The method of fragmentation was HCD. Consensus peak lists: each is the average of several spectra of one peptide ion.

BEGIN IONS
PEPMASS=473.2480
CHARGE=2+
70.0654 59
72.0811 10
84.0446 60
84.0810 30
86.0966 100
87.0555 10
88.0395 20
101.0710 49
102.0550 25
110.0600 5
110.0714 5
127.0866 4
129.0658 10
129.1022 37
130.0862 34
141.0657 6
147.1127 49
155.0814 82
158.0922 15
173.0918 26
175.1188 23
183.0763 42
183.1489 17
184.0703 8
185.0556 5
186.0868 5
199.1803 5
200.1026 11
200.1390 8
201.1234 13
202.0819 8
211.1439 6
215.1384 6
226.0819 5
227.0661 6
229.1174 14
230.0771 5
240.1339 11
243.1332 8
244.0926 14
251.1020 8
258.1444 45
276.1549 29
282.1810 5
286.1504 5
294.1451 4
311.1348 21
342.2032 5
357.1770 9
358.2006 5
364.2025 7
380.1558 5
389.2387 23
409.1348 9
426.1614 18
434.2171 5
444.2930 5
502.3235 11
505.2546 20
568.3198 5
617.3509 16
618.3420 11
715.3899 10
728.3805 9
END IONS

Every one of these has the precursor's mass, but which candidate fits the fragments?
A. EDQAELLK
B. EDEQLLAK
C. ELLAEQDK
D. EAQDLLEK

(D)

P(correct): 0.99
Peak labels: 84.0446 imm(E-H2O); 84.0810 imm(K-NH3); 86.0966 imm(L/I); 88.0395 imm(D); 101.0710 imm(Q); 102.0550 a(1); 129.1022 y(1)-H2O; 130.0862 y(1)-NH3; 147.1127 y(1); 173.0918 a(2); 183.0763 b(2)-H2O; 258.1444 y(2)-H2O; 276.1549 y(2); 311.1348 b(3)-H2O; 342.2032 internal-DLL; 357.1770 internal-QDL; 364.2025 y(6)-H2O^2; 389.2387 y(3); 426.1614 b(4)-H2O; 502.3235 y(4); 617.3509 y(5); 728.3805 y(6)-NH3